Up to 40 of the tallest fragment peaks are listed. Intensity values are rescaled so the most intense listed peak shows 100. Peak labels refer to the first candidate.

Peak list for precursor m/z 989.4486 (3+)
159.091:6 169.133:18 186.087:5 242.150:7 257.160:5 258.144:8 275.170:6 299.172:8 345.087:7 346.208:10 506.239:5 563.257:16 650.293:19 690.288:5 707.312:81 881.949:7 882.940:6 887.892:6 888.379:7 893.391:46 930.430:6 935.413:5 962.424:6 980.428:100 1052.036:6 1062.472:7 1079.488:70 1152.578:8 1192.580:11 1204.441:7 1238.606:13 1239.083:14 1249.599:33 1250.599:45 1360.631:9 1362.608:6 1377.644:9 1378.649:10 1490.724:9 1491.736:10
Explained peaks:
m/z 275.170: y2
m/z 346.208: y3
m/z 506.239: y4
m/z 563.257: y5
m/z 650.293: y6
m/z 707.312: y7
m/z 893.391: y8
m/z 980.428: y9
m/z 1079.488: y10
m/z 1192.580: y11
m/z 1249.599: y12
m/z 1377.644: y13
m/z 1490.724: y14
m/z 881.949: y17^2
m/z 887.892: b18^2
m/z 257.160: y2-H2O
m/z 258.144: y2-NH3
m/z 690.288: y7-NH3
m/z 962.424: y9-H2O
m/z 1062.472: y10-NH3
m/z 1360.631: y13-NH3
m/z 1052.036: y20-H2O^2
m/z 186.087: QG internal
m/z 242.150: LQ internal
m/z 299.172: LQG internal
m/z 159.091: immonium W
m/z 1250.599: y12 M+1
m/z 1378.649: y13 M+1
m/z 1491.736: y14 M+1
Possible peptides: {"SC(cam)QGDSGGPVVC(cam)SGKLQGIVSWGSGC(cam)AQK": "90%"}
Calculated monoisotopic mass: 2965.3481 Da | Precursor mass error: -8.1 ppm | Taxon: Bos taurus | Neutral mass: 2965.324 Da | Termini: one end was not made by the enzyme | Residues whose order the peaks leave open: S1-C12, S13-K15, Q28-K29

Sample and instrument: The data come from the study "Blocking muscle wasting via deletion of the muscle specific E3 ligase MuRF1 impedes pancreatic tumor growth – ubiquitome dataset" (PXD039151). Derived from Mus musculus. The sample: material: tibialis anterior muscle (pooled); extract: diGly (K-ε-GG) ubiquitin remnant peptide enrichment. Proteolytic enzyme: trypsin. Instrument: Orbitrap Fusion Lumos, HCD.